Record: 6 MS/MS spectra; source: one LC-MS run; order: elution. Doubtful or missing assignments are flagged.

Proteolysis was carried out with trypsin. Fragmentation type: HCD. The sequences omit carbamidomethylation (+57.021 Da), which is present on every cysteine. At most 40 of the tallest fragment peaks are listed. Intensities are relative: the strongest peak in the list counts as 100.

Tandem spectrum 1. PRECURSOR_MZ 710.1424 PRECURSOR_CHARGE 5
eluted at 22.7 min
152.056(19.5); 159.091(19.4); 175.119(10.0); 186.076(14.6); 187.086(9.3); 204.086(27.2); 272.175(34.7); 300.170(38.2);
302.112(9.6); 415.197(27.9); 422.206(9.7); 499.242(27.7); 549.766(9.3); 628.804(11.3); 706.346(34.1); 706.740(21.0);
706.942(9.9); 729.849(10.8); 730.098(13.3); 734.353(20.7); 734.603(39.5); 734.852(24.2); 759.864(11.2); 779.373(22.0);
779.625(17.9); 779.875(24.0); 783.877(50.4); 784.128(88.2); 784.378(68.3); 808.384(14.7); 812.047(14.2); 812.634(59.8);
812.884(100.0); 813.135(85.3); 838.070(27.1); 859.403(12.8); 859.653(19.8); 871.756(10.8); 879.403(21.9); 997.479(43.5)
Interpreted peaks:
- y(1) +R, 175.119
- y(8), 706.346
- y(9)^2 +H, 422.206
- y(11) +PG, 997.479
- y(11)^2, 499.242
- y(12)^2 +T, 549.766
- y(28)^3, 838.070
- y(29)^3 +T, 871.756
- b(2) +IW, 300.170
- b(3) +D, 415.197
- b(7)-H2O, 779.373
- a(2), 272.175
- parent-NH3^5, 706.740
- imm W, 159.091
- parent-NH3^5 iso1, 706.942
Peptide: IWDPTPSHTPAGAATPGRGDTPGHATPGHGGATSSAR [90%]
Chemical formula: C150H228N50O51 | Precursor mass error: -0.8 ppm | Explained intensity: 30% | Measured neutral mass: 3545.676 Da | Residues the ladder does not order: I1-W2, P4-H8, P10-A25, P27-G28, G30-A36

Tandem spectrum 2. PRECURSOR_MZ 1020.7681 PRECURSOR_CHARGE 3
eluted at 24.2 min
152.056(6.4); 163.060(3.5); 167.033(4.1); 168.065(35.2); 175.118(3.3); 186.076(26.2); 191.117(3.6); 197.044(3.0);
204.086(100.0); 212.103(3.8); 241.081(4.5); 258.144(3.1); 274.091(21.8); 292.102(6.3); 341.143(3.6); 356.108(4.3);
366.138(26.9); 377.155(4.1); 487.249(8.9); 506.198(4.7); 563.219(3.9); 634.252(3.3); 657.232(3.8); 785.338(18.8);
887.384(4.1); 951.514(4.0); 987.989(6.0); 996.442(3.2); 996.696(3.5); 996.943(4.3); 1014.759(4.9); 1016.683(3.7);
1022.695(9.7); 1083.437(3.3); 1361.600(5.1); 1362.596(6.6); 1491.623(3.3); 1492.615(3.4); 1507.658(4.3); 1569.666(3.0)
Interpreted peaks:
- y(4), 487.249
- y(13), 1569.666
- y(13)^2, 785.338
- b(13), 1491.623
- y(2)-H2O, 258.144
- b(2)-H2O, 241.081
- b(3)-H2O, 356.108
- parent-H2O^3, 1014.759
- b(13) iso1, 1492.615
Peptide: EEDLEDKNNFGAEPPHQNGECYPNEK [60%]; alternatively none of these [40%]
Measured neutral mass: 3059.282 Da

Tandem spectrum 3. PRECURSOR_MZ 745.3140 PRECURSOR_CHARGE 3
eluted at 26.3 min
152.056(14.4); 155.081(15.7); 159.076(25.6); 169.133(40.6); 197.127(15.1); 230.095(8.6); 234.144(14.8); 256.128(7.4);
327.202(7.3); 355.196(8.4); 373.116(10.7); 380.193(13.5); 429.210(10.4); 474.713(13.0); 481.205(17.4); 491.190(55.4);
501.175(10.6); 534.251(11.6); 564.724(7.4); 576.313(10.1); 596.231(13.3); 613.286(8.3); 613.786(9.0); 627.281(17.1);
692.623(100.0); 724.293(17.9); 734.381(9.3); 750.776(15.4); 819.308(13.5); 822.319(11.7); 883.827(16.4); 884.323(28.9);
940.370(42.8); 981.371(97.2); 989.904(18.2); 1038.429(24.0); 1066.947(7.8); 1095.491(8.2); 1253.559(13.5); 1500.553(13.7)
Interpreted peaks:
- y(2) +SK, 234.144
- y(4) +CS, 481.205
- y(5) +D, 596.231
- y(6) +Q, 724.293
- y(7) +C, 884.323
- y(8) +P, 981.371
- y(8)^2, 491.190
- y(9)^2 +F, 564.724
- y(12) +PDC, 1500.553
- y(12)^2, 750.776
- y(13)^2 +H, 819.308
- y(14)^2 +E, 883.827
- y(15)^2 +L, 940.370
- y(16)^2 +V, 989.904
- y(17)^2 +P, 1038.429
- y(17)^3, 692.623
- y(18)^2 +G, 1066.947
- b(2) +TG, 159.076
- b(3) +P, 256.128
- b(4) +V, 355.196
- b(7) +LEH, 734.381
- b(11), 1253.559
- b(11)^2, 627.281
- a(4), 327.202
- int GP, 155.081
- int PV-CO, 169.133
- int PV, 197.127
- int PDC, 373.116
- int LEH, 380.193
- int PCQD, 501.175
- int PVLEH, 576.313
Peptide: TGPVLEHPDCFPCQDCSSK [99%]
Chemical formula: C92H140N26O33S3 | Precursor mass error: -1.6 ppm | Explained intensity: 88% | Measured neutral mass: 2232.920 Da | Residues the ladder does not order: P8-C10, C16-S17, S18-K19

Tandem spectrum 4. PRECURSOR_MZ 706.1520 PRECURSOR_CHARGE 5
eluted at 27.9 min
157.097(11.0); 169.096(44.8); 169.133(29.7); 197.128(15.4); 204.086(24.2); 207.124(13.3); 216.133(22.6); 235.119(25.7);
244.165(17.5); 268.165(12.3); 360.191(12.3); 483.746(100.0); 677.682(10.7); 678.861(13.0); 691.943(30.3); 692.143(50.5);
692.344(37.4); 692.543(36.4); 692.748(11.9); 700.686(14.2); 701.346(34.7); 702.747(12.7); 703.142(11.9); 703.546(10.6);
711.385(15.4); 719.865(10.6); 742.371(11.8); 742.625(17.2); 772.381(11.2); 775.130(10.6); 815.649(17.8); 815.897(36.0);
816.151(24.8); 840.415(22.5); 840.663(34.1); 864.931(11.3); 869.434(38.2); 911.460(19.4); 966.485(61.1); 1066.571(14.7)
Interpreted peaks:
- y(2) +PK, 244.165
- y(7), 701.346
- y(8) +A, 772.381
- y(9) +P, 869.434
- y(10) +P, 966.485
- y(10)^2, 483.746
- y(15)^2, 719.865
- y(33)^5, 691.943
- b(2) +AP, 169.096
- b(3) +V, 268.165
- y(3)-H2O^2, 157.097
- parent-NH3^5, 702.747
- int PVY, 360.191
- y(33)^5 iso1, 692.143
- y(33)^5 iso2, 692.344
- y(33)^5 iso3, 692.543
Peptide: APVYMPHPETPSKPSPCLVGEASKPPAPSEGSPK [60%]; alternatively none of these [40%]
Measured neutral mass: 3525.724 Da

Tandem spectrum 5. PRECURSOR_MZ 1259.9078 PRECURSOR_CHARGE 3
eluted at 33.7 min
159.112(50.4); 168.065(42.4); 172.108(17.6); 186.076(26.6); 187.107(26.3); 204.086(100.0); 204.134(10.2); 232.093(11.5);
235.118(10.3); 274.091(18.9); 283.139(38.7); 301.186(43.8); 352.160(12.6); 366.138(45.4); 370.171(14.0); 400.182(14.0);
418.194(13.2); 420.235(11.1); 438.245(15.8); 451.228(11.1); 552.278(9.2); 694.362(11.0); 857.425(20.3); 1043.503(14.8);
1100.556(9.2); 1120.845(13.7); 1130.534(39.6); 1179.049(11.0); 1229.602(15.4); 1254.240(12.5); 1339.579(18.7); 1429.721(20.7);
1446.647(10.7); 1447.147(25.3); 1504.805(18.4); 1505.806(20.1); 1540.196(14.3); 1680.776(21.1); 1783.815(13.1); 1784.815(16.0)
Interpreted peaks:
- y(2) +GK, 204.134
- y(3) +P, 301.186
- y(4) +H, 438.245
- y(6) +QQ, 694.362
- y(7) +Y, 857.425
- y(8) +W, 1043.503
- y(9) +S, 1130.534
- y(10) +V, 1229.602
- y(15), 1783.815
- y(24)^2, 1339.579
- y(26)^2 +TI, 1446.647
- y(31)^2, 1680.776
- b(2) +SV, 187.107
- b(5) +SGS, 418.194
- b(12), 1100.556
- y(4)-H2O, 420.235
- b(5)-H2O, 400.182
- a(2), 159.112
- parent-NH3^3, 1254.240
- int SGS, 232.093
- int HP, 235.118
- int PGQ, 283.139
- int SPGQ, 370.171
- y(26)^2 iso1, 1447.147
- y(15) iso1, 1784.815
Peptide: SVSGSPGQSVTISCTGTSSDVGGYNYVSWYQQHPGK [90%]
Chemical formula: C162H241N45O58S | Precursor mass error: +0.1 ppm | Explained intensity: 56% | Measured neutral mass: 3776.702 Da | Residues the ladder does not order: S1-V2, S3-S5, P6-V10, T11-I12, S13-V21, G22-Y26, G35-K36

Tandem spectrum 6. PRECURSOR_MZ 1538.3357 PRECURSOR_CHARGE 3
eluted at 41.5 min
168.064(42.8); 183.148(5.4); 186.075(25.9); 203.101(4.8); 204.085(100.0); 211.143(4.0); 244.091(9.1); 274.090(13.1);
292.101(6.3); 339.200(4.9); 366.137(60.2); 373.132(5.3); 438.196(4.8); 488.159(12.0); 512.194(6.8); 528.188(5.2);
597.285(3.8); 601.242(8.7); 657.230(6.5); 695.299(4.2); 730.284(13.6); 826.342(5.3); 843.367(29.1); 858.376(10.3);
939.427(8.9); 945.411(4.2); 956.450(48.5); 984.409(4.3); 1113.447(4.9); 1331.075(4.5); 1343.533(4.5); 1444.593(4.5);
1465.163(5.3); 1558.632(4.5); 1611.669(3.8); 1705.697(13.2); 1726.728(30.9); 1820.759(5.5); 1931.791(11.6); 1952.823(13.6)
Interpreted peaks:
- y(2) +SP, 203.101
- y(8), 858.376
- y(9) +S, 945.411
- y(16), 1726.728
- y(18) +PE, 1952.823
- b(2) +NE, 244.091
- b(3) +E, 373.132
- b(4) +D, 488.159
- b(5) +I, 601.242
- b(6) +E, 730.284
- b(7) +I, 843.367
- b(8) +I, 956.450
- y(15)-H2O, 1611.669
- b(7)-NH3, 826.342
- b(8)-NH3, 939.427
- int PIQ, 339.200
- int PPQD, 438.196
- int PIQEE, 597.285
- int PPQDQE, 695.299
Peptide: NEEDIEIIPIQEEEEEETETNFPEPPQDQESSPIENDSSP [90%]
Chemical formula: C193H290N46O85 | Precursor mass error: +1.5 ppm | Explained intensity: 40% | Measured neutral mass: 4611.985 Da | Residues the ladder does not order: N1-E2, P9-F22, P23-E24, P25-S31, P33-S38, S39-P40